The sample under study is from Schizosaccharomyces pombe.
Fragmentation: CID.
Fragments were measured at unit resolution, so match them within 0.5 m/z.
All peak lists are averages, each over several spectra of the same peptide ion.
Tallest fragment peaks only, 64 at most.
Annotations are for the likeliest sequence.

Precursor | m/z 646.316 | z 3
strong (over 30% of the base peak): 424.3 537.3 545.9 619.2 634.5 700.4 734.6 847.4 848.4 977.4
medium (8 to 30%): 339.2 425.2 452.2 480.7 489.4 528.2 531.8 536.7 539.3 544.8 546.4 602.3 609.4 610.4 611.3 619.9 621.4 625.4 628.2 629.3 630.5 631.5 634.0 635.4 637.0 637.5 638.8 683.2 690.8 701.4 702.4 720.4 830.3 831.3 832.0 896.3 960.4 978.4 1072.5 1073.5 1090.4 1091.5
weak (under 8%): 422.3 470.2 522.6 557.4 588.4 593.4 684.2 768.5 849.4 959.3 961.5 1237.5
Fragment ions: 422.3 -> y_3+, 537.3 -> y_4+, 700.4 -> y_5+, 847.4 -> y_6+, 424.3 -> y_6++, 960.4 -> y_7+, 544.8 -> y_8++, 609.4 -> y_9++, 690.8 -> y_10++, 734.6 -> y_11++, 470.2 -> b_4+, 557.4 -> b_5+, 720.4 -> b_6+, 977.4 -> b_8+, 489.4 -> b_8++, 1090.4 -> b_9+, 545.9 -> b_9++, 1237.5 -> b_10+, 619.2 -> b_10++, 832.0 -> b_13++, 683.2 -> y_5-NH3+, 830.3 -> y_6-NH3+, 339.2 -> b_3-H2O+, 452.2 -> b_4-H2O+, 539.3 -> b_5-H2O+, 959.3 -> b_8-H2O+, 1072.5 -> b_9-H2O+, 610.4 -> b_10-H2O++, 701.4 -> y_5+ isotope, 848.4 -> y_6+ isotope, 961.5 -> y_7+ isotope, 978.4 -> b_8+ isotope, 1073.5 -> b_9-H2O+ isotope, 1091.5 -> b_9+ isotope
Candidates: {"ELNLSYEQIFYDFQK": "99%"}
Chemical formula: C91H129N19O28; Explained intensity: 67%; Bond coverage: 10 of 14; From protein: Glutathione S-transferase 2 (gst2, O59827); Location: 24-38; Taxon: Schizosaccharomyces pombe; Order taken from the database: E1-L4, Q14-K15